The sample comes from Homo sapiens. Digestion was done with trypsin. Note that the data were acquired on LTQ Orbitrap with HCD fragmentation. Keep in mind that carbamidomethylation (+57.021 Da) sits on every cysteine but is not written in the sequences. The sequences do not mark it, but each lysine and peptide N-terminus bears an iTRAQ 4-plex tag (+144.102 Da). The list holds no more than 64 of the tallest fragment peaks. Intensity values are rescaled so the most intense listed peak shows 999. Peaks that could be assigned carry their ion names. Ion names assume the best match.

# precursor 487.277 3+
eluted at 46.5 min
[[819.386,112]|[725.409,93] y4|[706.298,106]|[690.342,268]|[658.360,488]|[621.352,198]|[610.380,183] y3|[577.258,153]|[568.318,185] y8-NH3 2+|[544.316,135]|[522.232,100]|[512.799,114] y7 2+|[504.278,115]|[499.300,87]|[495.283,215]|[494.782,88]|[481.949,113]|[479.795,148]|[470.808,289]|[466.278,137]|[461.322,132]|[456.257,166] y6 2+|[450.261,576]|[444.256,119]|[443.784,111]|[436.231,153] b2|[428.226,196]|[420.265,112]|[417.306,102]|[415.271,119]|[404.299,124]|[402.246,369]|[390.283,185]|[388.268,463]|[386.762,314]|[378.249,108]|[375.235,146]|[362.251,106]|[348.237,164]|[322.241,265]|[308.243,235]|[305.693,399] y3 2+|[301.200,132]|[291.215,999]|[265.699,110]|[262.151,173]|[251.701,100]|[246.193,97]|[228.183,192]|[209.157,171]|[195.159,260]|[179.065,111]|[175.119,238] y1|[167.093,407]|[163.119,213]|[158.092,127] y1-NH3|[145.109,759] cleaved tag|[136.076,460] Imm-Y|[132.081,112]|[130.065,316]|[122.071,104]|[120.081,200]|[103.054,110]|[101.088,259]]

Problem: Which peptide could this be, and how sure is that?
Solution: YQISVN[Deamidated]KYR
Reliability: confident
Could also be: none found

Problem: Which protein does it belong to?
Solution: Fibrinogen beta chain (FGB, P02675), residues 368 to 376.

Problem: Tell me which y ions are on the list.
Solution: y1, y3, y4, y6 and y7.